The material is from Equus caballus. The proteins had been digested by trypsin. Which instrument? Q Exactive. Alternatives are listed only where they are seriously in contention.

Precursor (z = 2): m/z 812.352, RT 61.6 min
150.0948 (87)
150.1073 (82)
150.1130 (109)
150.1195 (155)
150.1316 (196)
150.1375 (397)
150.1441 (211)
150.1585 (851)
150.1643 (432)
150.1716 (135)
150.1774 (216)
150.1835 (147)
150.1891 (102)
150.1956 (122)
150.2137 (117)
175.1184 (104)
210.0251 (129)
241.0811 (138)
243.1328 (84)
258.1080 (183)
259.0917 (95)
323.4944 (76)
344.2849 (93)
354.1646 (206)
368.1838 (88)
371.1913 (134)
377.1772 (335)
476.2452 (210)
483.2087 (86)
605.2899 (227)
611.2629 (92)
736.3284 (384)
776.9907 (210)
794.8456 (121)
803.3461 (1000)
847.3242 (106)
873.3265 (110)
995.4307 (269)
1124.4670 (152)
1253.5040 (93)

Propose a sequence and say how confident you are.
#1 QELEEC[Carbamidomethyl]VMEVSDR (very strong)

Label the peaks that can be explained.
mz,ion
803.3461,precursor-H2O++
736.3284,y_6
377.1772,y_3
995.4307,y_8
605.2899,y_5
476.2452,y_4
354.1646,b_3-NH3
258.1080,b_2
1124.4670,y_9
241.0811,b_2-NH3
371.1913,b_3
175.1184,y_1
259.0917,internal-EE
1253.5040,y_10
611.2629,b_5-H2O
483.2087,b_4-NH3
243.1328,internal-EL

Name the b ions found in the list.
b2 and b3.